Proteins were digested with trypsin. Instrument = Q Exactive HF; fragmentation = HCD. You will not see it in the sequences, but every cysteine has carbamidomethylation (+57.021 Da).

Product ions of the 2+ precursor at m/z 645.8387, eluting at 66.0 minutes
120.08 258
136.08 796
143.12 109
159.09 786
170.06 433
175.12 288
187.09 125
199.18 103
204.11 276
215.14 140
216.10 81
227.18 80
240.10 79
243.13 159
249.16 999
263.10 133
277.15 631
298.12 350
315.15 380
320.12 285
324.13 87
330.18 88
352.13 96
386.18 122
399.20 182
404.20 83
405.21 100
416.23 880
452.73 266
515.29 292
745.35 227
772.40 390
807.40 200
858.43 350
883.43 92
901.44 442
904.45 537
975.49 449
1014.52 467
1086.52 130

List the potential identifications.
YLLEQEVPGSR
Match probability: 99%
Alternative assignments: none in contention

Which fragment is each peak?
249.16 (a2) | 416.23 (y4) | 136.08 (imm Y) | 277.15 (b2) | 1014.52 (y9) | 901.44 (y8) | 772.40 (y7) | 858.43 (b7-NH3) | 515.29 (y5) | 175.12 (y1) | 399.20 (y4-NH3) | 243.13 (internal LE) | 215.14 (internal LE-CO) | 199.18 (internal LL-CO) | 883.43 (y8-H2O) | 227.18 (internal LL)

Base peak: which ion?
m/z 249.16 corresponds to a2, i.e. the first 2 residues (YL), charge 1+, minus CO.

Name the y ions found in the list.
y1, y4, y5, y7, y8 and y9.